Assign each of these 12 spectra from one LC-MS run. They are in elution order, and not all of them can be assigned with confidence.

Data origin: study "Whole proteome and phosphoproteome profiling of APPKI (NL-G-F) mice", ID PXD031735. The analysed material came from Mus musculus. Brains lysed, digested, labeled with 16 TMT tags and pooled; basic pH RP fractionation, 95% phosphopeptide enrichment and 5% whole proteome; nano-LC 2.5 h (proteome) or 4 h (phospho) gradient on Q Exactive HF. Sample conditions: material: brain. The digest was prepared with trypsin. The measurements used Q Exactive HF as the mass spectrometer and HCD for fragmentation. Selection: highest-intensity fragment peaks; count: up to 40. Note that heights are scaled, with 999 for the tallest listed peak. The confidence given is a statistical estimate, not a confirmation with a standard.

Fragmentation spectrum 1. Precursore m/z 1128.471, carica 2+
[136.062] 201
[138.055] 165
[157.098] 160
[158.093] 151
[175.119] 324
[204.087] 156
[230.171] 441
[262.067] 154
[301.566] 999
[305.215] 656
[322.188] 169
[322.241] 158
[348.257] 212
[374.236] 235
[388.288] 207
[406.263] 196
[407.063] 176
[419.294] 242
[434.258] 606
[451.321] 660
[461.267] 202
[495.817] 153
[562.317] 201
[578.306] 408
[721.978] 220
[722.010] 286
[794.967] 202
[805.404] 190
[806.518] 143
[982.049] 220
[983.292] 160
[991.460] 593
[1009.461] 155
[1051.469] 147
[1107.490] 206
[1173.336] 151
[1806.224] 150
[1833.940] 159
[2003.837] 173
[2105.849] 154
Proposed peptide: [+304.2071]-EQENMDDT[+79.9663]NSEQQFR isolated at M+1
ID confidence: 0.65
Alternatives: [+304.2071]-EQENMDDTNS[+79.9663]EQQFR isolated at M+1 (prob. 0.30)
The peaks do not settle the modification site.
Annotation (best match):
y1 +R 175.119
y2 +F 322.188
y4 +QQ 578.306
b1 +[+304.2071]-E 434.258
b2 +Q 562.317
b4 +EN 805.404
b6 +MD 1051.469
y1-NH3 158.093
y8-H3PO4 991.460
a1 406.263
intact tag 305.215

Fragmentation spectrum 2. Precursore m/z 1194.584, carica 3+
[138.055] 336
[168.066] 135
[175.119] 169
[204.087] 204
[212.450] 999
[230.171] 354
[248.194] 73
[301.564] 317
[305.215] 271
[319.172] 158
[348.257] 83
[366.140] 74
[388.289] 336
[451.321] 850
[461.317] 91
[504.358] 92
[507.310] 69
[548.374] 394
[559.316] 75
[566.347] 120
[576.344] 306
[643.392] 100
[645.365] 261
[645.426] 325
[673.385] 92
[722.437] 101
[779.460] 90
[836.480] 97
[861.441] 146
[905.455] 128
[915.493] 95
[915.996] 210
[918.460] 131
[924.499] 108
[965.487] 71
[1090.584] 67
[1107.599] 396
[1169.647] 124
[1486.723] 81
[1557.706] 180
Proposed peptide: [+304.2071]-RDS[+79.9663]SEGPPGSEGDGGGQSK[+304.2071]PSSGGGVDK[+304.2071] isolated at M+1
ID confidence: 0.60
Alternatives: [+304.2071]-RDSS[+79.9663]EGPPGSEGDGGGQSK[+304.2071]PSSGGGVDK[+304.2071] isolated at M+1 (prob. 0.20)
The peaks do not settle the modification site.
Annotation (best match):
y1 +K[+304.2071] 451.321
y2 +D 566.347
y4 +GV 722.437
y5 +G 779.460
y6 +G 836.480
y9 +PSS 1107.599
b1 +[+304.2071]-R 461.317
b2 +D 576.344
b2-NH3 559.316
b3-H3PO4 645.365
b5-H3PO4 861.441
b6-H3PO4 918.460
b13-H3PO4 1557.706
intact tag 305.215

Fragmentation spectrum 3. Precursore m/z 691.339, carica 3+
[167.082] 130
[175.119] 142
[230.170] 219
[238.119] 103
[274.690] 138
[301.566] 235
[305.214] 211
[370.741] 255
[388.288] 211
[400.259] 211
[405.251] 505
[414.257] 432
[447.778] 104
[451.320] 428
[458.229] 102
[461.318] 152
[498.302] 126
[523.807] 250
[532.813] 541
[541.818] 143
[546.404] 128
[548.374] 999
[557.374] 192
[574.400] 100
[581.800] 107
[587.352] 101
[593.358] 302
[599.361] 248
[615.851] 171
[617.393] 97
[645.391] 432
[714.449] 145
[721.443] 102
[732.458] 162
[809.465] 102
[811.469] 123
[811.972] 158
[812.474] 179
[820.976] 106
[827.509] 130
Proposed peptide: [+304.2071]-RLPS[+79.9663]SPAS[+79.9663]PS[+79.9663]PK[+304.2071]
ID confidence: 0.55
Alternatives: [+304.2071]-RLPSS[+79.9663]PAS[+79.9663]PS[+79.9663]PK[+304.2071] (prob. 0.30)
The peaks do not settle the modification site.
Annotation (best match):
y1 +K[+304.2071] 451.320
y2 +P 548.374
y2++ 274.690
b1 +[+304.2071]-R 461.318
b2 +L 574.400
y3-H3PO4 617.393
y4-H3PO4 714.449
b2-NH3 557.374
b4-H3PO4++ 370.741
b5-H3PO4 827.509
b5-H3PO4++ 414.257
b7-H3PO4++ 498.302
b8-H3PO4++ 581.800
a2 546.404
intact tag 305.214

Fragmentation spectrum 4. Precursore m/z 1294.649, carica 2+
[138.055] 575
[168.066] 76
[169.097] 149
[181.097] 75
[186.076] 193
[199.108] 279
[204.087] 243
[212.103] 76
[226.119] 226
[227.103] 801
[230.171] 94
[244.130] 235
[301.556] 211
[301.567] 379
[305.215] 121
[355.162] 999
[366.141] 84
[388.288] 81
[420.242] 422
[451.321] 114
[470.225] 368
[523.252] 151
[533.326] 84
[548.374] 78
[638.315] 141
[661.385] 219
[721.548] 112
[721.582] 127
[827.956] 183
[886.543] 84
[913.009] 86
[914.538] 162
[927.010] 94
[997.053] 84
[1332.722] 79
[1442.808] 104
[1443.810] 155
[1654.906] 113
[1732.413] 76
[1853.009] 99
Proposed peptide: [+304.2071]-DIQPRPPPPAS[+79.9663]PN[+0.9840]PTPAPEQP
ID confidence: 0.45
Alternatives: [+304.2071]-DIQPRPPPPASPNPT[+79.9663]PAPEQP isolated at M+1 (prob. 0.35); [+304.2071]-DIQPRPPPPAS[+79.9663]PNPTPAPEQP isolated at M+1 (prob. 0.10)
Annotation (best match):
y2 +QP 244.130
y4 +PE 470.225
y6 +PA 638.315
b1 +[+304.2071]-D 420.242
b2 +I 533.326
b3 +Q 661.385
b5 +PR 914.538
y2-H2O 226.119
y2-NH3 227.103
y3-H2O 355.162
y5-H2O 523.252
b11-H3PO4 1442.808
b13-H3PO4++ 827.956
a5 886.543
internal PA 169.097
internal PT-H2O 181.097
internal PT 199.108
intact tag 305.215
b11-H3PO4 13C 1443.810

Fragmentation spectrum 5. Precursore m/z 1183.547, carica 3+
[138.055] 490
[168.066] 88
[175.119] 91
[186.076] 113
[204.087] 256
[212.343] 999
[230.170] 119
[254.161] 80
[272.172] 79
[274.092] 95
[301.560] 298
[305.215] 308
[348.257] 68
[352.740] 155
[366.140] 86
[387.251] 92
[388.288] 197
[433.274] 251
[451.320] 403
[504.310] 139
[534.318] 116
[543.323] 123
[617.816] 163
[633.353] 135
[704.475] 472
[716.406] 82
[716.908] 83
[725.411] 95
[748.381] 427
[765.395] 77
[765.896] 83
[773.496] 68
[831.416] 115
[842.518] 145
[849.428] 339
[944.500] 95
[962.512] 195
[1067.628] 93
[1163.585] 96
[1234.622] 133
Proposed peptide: [+304.2071]-QAEDTISNASSQLSS[+79.9663]PPTS[+79.9663]PQSS[+79.9663]PRK[+304.2071]
ID confidence: 0.15
Alternatives: [+304.2071]-QAEDTISNASS[+79.9663]QLSSPPTS[+79.9663]PQSS[+79.9663]PRK[+304.2071] (prob. 0.10); [+304.2071]-QAEDTISNASSQLS[+79.9663]SPPTS[+79.9663]PQSS[+79.9663]PRK[+304.2071] (prob. 0.10); [+304.2071]-QAEDTISNASS[+79.9663]QLSS[+79.9663]PPTSPQSS[+79.9663]PRK[+304.2071] (prob. 0.05)
The peaks do not settle the modification site.
Annotation (best match):
y1 +K[+304.2071] 451.320
y3 +PR 704.475
y3++ 352.740
b1 +[+304.2071]-Q 433.274
b2 +A 504.310
b3 +E 633.353
b4 +D 748.381
b5 +T 849.428
b6 +I 962.512
b8 +SN 1163.585
b9 +A 1234.622
y4-H3PO4 773.496
y4-H3PO4++ 387.251
y7-H3PO4++ 543.323
b5-H2O 831.416
b6-H2O 944.500
internal PR 254.161
intact tag 305.215

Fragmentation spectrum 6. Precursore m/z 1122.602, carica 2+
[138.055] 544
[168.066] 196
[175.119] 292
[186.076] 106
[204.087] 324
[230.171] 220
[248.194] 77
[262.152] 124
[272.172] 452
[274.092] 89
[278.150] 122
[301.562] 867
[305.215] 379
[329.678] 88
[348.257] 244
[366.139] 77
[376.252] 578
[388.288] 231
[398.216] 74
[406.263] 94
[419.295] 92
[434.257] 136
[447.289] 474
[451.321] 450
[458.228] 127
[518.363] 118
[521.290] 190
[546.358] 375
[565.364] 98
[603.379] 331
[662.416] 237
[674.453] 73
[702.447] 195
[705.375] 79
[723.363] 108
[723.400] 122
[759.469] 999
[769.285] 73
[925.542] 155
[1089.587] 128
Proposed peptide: [+304.2071]-AAVGVTGNDITT[+79.9663]PPNK[+304.2071] isolated at M+1
ID confidence: 0.80
Alternatives: [+304.2071]-AAVGVTGNDIT[+79.9663]TPPNK[+304.2071] isolated at M+1 (prob. 0.20)
The peaks do not settle the modification site.
Annotation (best match):
y1 +K[+304.2071] 451.321
y2 +N 565.364
y3 +P 662.416
y4 +P 759.469
b1 +[+304.2071]-A 376.252
b2 +A 447.289
b3 +V 546.358
b4 +G 603.379
b5 +V 702.447
b9 1089.587
a1 348.257
a2 419.295
a3 518.363
a5 674.453
intact tag 305.215

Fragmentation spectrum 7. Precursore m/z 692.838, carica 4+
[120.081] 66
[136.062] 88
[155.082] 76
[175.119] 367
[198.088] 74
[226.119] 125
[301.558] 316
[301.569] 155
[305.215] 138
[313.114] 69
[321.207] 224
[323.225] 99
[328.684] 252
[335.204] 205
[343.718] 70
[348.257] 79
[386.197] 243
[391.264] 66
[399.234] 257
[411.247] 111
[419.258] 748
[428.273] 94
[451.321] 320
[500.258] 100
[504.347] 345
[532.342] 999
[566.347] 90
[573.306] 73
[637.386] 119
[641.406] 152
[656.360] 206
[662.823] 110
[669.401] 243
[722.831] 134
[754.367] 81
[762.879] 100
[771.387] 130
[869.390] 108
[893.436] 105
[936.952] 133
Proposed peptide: [+304.2071]-NLHQSNFSLS[+79.9663]GAQIDDNNPRR isolated at M+1
ID confidence: 0.90
Alternatives: [+304.2071]-NLHQSNFS[+79.9663]LSGAQIDDNNPRR isolated at M+1 (prob. 0.10)
The peaks do not settle the modification site.
Annotation (best match):
y1 +R 175.119
y3 +PR 428.273
y5 +NN 656.360
y5++ 328.684
y6 +D 771.387
y6++ 386.197
y8++ +ID 500.258
b1 +[+304.2071]-N 419.258
b2 +L 532.342
b3 +H 669.401
b3++ 335.204
b4++ +Q 399.234
b7++ +SNF 573.306
y3-NH3 411.247
y6-NH3 754.367
y7-NH3 869.390
y12-H3PO4++ 662.823
y14-H3PO4++ 762.879
y16-H3PO4++ 893.436
y17-H3PO4++ 936.952
a1 391.264
a2 504.347
a3 641.406
F immonium 120.081
intact tag 305.215

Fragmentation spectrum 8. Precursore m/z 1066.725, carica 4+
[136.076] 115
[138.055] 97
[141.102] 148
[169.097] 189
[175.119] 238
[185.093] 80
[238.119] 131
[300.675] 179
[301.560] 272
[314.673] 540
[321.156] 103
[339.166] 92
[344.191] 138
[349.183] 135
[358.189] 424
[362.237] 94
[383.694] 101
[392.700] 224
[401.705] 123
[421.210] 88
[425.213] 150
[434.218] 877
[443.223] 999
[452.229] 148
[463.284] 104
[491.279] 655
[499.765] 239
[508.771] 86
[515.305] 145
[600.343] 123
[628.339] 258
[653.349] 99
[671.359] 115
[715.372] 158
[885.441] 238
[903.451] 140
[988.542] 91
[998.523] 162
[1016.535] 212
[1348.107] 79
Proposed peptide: [+304.2071]-GEHSSTLPAST[+79.9663]PSYTSGTSPTSLSSLEEDSDSS[+79.9663]PSRR isolated at M+2
ID confidence: 0.15
Alternatives: [+304.2071]-GEHSSTLPASTPSYTSGTS[+79.9663]PTSLSSLEEDSDSS[+79.9663]PSRR isolated at M+2 (prob. 0.15); [+304.2071]-GEHSSTLPAS[+79.9663]TPSYTSGTSPTSLSSLEEDSDSS[+79.9663]PSRR isolated at M+2 (prob. 0.05)
The peaks do not settle the modification site.
Annotation (best match):
y1 +R 175.119
y4 +PSR 515.305
b1 +[+304.2071]-G 362.237
b2 +E 491.279
b3 +H 628.339
b3++ 314.673
b4 +S 715.372
b4++ 358.189
b5++ +S 401.705
b6 +T 903.451
b6++ 452.229
b7 +L 1016.535
b7++ 508.771
y6-H3PO4 671.359
b4-H2O++ 349.183
b5-H2O++ 392.700
b6-H2O 885.441
b6-H2O++ 443.223
b7-H2O 998.523
b7-H2O++ 499.765
a2 463.284
a3 600.343
a7 988.542
internal PA-CO 141.102
internal PA 169.097
internal PS 185.093
Y immonium 136.076

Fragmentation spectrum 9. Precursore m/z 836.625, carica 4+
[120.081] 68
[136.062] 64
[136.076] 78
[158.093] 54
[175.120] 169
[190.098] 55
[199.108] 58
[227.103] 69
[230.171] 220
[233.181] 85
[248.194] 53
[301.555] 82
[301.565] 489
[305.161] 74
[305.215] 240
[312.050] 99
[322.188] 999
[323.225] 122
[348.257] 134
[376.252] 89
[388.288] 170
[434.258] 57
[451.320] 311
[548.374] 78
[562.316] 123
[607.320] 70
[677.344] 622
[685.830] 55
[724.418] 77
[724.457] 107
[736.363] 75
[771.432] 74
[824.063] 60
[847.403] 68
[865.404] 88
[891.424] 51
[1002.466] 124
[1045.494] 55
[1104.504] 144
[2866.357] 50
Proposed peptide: [+304.2071]-AADDPEIGERDSHT[+79.9663]PVS[+79.9663]VHEEIGDFR isolated at M+1
ID confidence: 0.50
Alternatives: [+304.2071]-AADDPEIGERDS[+79.9663]HT[+79.9663]PVSVHEEIGDFR isolated at M+1 (prob. 0.25); [+304.2071]-AADDPEIGERDS[+79.9663]HTPVS[+79.9663]VHEEIGDFR isolated at M+1 (prob. 0.10)
The peaks do not settle the modification site.
Annotation (best match):
y1 +R 175.120
y2 +F 322.188
y5 +IGD 607.320
y6 +E 736.363
y7 +E 865.404
y8 +H 1002.466
b1 +[+304.2071]-A 376.252
b3 +AD 562.316
b4 +D 677.344
y1-NH3 158.093
y2-NH3 305.161
y7-H2O 847.403
a1 348.257
internal PE-CO 199.108
internal PE 227.103
F immonium 120.081
intact tag 305.215

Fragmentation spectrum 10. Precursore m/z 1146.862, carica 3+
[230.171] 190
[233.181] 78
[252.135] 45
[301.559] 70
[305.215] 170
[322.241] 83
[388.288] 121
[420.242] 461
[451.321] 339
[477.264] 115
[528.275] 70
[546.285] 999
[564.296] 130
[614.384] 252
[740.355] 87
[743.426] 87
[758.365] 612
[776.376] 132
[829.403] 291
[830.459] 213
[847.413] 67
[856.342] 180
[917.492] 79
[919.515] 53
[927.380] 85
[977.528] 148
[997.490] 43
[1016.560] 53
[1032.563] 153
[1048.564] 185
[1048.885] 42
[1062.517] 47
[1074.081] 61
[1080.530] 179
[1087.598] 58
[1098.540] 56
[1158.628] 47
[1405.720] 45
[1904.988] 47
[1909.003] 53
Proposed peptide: [+304.2071]-T[+79.9663]PSADLFHYDSM[+15.9949]NAVNWGMREYK[+304.2071] isolated at M+2
ID confidence: 0.30
Alternatives: [+304.2071]-TPS[+79.9663]ADLFHYDSM[+15.9949]NAVNWGMREYK[+304.2071] isolated at M+2 (prob. 0.10); [+304.2071]-TPSADLFHY[+79.9663]DSM[+15.9949]NAVNWGMREYK[+304.2071] isolated at M+2 (prob. 0.05)
The peaks do not settle the modification site.
Annotation (best match):
y1 +K[+304.2071] 451.321
y2 +Y 614.384
y3 +E 743.426
y6 +GMR 1087.598
b7-H2O 1098.540
intact tag 305.215

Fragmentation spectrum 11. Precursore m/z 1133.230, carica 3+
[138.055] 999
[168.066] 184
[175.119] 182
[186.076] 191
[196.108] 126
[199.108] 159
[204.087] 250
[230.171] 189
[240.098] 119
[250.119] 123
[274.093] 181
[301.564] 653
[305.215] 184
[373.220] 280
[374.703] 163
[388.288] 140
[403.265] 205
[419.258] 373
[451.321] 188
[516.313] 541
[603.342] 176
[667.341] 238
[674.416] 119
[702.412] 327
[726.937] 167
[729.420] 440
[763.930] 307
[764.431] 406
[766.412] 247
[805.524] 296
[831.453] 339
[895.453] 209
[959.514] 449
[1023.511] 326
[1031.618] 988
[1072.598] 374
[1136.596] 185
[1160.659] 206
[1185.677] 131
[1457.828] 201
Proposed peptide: [+304.2071]-NM[+15.9949]TVEQLLTGS[+79.9663]PTS[+79.9663]PTVEPEK[+304.2071]PTR isolated at M+1
ID confidence: 0.60
Alternatives: [+304.2071]-NM[+15.9949]TVEQLLT[+79.9663]GSPTS[+79.9663]PTVEPEK[+304.2071]PTR isolated at M+1 (prob. 0.20); [+304.2071]-NM[+15.9949]TVEQLLTGSPT[+79.9663]S[+79.9663]PTVEPEK[+304.2071]PTR isolated at M+1 (prob. 0.20)
The peaks do not settle the modification site.
Annotation (best match):
y1 +R 175.119
y3 +PT 373.220
y4 +K[+304.2071] 805.524
y4++ 403.265
y6 +PE 1031.618
y6++ 516.313
y7 +E 1160.659
y10 +PTV 1457.828
y10++ 729.420
b1 +[+304.2071]-N 419.258
b3 +M[+15.9949]T 667.341
b4 +V 766.412
b5 +E 895.453
b6 +Q 1023.511
b7 +L 1136.596
y11-H3PO4++ 763.930
b3-CH4SO 603.342
b4-CH4SO 702.412
b5-CH4SO 831.453
b6-CH4SO 959.514
b7-CH4SO 1072.598
b8-CH4SO 1185.677
internal PT 199.108
intact tag 305.215
y11-H3PO4++ 13C 764.431

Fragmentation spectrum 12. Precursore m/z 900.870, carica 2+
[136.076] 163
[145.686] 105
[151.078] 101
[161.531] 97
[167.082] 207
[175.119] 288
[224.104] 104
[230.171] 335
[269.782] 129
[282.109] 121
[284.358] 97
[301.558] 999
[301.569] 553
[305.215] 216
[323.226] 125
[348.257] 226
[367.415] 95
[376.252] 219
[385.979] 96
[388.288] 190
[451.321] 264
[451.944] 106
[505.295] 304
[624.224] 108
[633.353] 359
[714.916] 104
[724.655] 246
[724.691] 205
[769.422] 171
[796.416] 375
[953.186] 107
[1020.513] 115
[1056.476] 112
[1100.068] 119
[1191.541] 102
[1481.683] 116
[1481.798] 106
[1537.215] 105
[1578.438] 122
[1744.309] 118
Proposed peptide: [+304.2071]-AEQYPGS[+79.9663]PDS[+79.9663]WV isolated at M+1
ID confidence: 0.55
Annotation:
b1 +[+304.2071]-A 376.252
b2 +E 505.295
b3 +Q 633.353
b4 +Y 796.416
a1 348.257
Y immonium 136.076
intact tag 305.215